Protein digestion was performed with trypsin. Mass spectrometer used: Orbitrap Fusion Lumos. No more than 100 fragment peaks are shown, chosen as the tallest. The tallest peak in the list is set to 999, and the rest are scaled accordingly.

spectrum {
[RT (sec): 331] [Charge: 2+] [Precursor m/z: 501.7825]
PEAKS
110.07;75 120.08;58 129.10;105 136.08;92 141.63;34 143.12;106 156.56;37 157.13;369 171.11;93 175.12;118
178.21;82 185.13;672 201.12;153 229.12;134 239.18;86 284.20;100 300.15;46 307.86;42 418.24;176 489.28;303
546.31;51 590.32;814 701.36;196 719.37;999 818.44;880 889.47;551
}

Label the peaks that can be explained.
175.12 y1 +R, 418.24 y4 +ATA, 489.28 y5 +A, 590.32 y6 +T, 719.37 y7 +E, 818.44 y8 +V, 889.47 y9 +A, 185.13 b2 +IA, 284.20 b3 +V, 701.36 y7-H2O, 157.13 a2, 143.12 internal-AV-CO, 171.11 internal-AV, 201.12 internal-VE-CO, 229.12 internal-VE, 300.15 internal-AVE

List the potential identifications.
IAVETAATAR 99%

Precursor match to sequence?
By calculation the m/z is 501.7826, which means an error of -0.1 ppm.

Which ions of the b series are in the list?
b2 and b3.

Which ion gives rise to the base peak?
The ion observed at m/z 719.37 is y7. It represents the last 7 residues (ETAATAR), charge 1+.